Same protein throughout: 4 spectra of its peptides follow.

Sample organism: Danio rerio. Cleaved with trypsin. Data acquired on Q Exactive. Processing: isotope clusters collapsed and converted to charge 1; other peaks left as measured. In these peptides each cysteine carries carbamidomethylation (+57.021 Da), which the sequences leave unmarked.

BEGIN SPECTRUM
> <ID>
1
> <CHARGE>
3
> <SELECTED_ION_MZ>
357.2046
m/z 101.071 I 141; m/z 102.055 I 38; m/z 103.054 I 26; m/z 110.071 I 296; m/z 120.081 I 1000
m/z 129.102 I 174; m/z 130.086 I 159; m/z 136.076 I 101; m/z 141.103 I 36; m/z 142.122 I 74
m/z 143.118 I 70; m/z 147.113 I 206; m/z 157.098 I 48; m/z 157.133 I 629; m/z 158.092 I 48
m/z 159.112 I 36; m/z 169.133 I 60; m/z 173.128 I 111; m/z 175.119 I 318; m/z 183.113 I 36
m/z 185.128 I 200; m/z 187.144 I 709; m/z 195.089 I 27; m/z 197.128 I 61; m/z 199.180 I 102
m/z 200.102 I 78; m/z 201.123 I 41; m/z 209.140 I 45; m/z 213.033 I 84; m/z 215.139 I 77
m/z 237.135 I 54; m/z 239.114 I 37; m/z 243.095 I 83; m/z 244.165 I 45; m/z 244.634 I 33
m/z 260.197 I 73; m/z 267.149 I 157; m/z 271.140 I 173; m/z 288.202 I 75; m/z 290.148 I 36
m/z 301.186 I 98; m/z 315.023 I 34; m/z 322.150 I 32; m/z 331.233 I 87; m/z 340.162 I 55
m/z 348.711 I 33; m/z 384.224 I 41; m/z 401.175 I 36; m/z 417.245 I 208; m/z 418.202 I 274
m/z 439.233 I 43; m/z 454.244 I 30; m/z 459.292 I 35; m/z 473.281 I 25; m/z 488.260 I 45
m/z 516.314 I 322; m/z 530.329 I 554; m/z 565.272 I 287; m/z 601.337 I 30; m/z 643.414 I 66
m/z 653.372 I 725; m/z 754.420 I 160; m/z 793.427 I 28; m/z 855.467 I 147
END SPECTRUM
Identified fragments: 175.119 -> y1 +R; 417.245 -> y3 +IE; 516.314 -> y4 +V; 754.420 -> y6 +TH; 855.467 -> y7 +T; 215.139 -> b2 +TI; 158.092 -> y1-NH3; 197.128 -> b2-H2O; 187.144 -> a2; 322.150 -> int TTH-H2O; 340.162 -> int TTH; 439.233 -> int TTHV; 102.055 -> imm E; 110.071 -> imm H
Proposed peptide: TITTHVIER
Confidence in the match: secure

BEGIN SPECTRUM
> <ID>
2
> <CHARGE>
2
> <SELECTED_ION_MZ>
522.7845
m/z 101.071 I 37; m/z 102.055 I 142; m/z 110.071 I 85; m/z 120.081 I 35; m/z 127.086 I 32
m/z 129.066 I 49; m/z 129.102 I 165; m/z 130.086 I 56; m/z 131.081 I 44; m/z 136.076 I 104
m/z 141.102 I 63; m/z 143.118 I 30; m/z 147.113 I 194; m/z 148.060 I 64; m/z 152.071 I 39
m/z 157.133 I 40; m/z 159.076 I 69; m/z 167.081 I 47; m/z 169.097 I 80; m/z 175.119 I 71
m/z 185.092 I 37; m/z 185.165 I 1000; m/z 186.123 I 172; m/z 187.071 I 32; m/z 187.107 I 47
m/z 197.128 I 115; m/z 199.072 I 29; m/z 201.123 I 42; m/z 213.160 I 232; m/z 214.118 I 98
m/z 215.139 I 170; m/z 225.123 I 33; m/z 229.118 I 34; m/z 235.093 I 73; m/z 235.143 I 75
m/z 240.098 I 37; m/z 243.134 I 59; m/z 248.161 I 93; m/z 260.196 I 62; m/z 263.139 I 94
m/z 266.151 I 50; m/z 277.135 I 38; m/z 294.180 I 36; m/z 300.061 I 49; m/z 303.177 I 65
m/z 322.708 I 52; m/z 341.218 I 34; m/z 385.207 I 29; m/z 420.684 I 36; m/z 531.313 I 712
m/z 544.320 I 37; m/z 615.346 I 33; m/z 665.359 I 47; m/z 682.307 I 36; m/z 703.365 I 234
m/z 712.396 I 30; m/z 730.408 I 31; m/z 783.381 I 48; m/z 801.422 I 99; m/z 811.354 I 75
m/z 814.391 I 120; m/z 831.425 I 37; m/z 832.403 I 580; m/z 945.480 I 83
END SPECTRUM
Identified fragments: 147.113 -> y1 +K; 248.161 -> y2 +T; 531.313 -> y5 +PSV; 703.365 -> y7 +GD; 832.403 -> y8 +E; 945.480 -> y9 +I; 213.160 -> b2 +VI; 129.102 -> y1-H2O; 130.086 -> y1-NH3; 814.391 -> y8-H2O; 185.165 -> a2; 159.076 -> int EG-CO; 167.081 -> int PS-H2O; 169.097 -> int SV-H2O; 185.092 -> int PS; 187.071 -> int EG; 187.107 -> int SV; 201.123 -> int VT; 215.139 -> int IE-CO; 225.123 -> int IE-H2O; 243.134 -> int IE; 385.207 -> int PSVT; 102.055 -> imm E
Proposed peptide: VIEGDPSVTK
Confidence in the match: secure

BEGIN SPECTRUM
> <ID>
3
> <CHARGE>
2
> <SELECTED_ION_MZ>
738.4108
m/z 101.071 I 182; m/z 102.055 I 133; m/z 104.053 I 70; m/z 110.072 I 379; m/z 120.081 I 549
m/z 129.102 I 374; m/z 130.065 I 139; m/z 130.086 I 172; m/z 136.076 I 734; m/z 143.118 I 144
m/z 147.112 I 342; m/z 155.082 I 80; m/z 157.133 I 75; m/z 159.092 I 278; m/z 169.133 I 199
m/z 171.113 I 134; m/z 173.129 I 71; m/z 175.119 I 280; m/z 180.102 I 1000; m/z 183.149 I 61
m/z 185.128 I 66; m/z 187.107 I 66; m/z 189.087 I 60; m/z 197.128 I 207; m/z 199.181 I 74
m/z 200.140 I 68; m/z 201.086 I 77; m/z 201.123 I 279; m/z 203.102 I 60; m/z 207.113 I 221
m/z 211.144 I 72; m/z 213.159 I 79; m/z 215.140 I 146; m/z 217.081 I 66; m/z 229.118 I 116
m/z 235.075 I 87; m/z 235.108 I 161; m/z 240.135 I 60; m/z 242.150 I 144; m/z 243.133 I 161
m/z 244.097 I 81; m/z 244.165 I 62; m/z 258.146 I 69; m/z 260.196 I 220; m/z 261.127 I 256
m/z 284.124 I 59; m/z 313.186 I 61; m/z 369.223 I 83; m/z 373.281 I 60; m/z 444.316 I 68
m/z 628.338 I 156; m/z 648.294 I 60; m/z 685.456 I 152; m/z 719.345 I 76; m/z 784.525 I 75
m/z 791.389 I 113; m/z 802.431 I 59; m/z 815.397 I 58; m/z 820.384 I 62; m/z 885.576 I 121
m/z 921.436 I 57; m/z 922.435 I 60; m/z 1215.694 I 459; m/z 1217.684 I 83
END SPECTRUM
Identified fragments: 147.112 -> y1 +K; 260.196 -> y2 +L; 373.281 -> y3 +L; 444.316 -> y4 +A; 685.456 -> y6 +IQ; 784.525 -> y7 +V; 885.576 -> y8 +T; 1215.694 -> y11 +SDQ; 261.127 -> b2 +LM[Oxidation]; 129.102 -> y1-H2O; 130.086 -> y1-NH3; 197.128 -> b2-CH4SO; 101.071 -> imm Q; 104.053 -> imm M
Proposed peptide: LM[Oxidation]SDQTVIQALLK
Confidence in the match: secure

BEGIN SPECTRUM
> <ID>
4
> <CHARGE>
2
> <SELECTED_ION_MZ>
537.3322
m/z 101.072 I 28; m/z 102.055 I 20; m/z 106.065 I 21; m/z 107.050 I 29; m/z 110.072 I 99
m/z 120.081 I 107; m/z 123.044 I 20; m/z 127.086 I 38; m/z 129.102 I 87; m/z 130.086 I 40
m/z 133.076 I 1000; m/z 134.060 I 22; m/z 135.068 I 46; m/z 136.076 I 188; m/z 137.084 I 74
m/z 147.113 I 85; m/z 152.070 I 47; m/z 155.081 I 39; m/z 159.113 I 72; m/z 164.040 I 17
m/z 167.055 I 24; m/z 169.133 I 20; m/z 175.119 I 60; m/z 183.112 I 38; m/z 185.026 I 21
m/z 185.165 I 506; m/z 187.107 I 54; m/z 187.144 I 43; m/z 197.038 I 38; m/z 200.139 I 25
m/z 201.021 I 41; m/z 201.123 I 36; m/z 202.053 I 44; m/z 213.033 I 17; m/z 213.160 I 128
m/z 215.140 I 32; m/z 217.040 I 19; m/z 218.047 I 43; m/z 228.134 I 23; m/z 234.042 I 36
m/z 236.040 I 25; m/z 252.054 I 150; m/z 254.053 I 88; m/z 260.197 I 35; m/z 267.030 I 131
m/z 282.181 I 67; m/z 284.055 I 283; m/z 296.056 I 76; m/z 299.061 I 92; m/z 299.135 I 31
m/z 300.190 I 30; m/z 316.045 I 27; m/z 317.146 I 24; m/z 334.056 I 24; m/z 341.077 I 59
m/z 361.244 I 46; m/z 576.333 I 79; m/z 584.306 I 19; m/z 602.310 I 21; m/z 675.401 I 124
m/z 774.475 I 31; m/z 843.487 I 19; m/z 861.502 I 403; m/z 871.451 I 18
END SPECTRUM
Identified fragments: 147.113 -> y1 +K; 260.197 -> y2 +I; 361.244 -> y3 +T; 576.333 -> y5 +SQ; 675.401 -> y6 +V; 774.475 -> y7 +V; 861.502 -> y8 +S; 213.160 -> b2 +VI; 300.190 -> b3 +S; 129.102 -> y1-H2O; 130.086 -> y1-NH3; 843.487 -> y8-H2O; 282.181 -> b3-H2O; 185.165 -> a2; 299.135 -> int SQT-H2O; 317.146 -> int SQT; 101.072 -> imm Q
Proposed peptide: VISVVSQTIK
Confidence in the match: secure

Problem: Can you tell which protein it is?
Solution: Periostin (postna, A0AC58GMC3).

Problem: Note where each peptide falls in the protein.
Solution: VISVVSQTIK (229-238), LMSDQTVIQALLK (290-302), TITTHVIER (672-680), VIEGDPSVTK (713-722).

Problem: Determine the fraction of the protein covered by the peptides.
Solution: 42 out of 1016 residues (4%).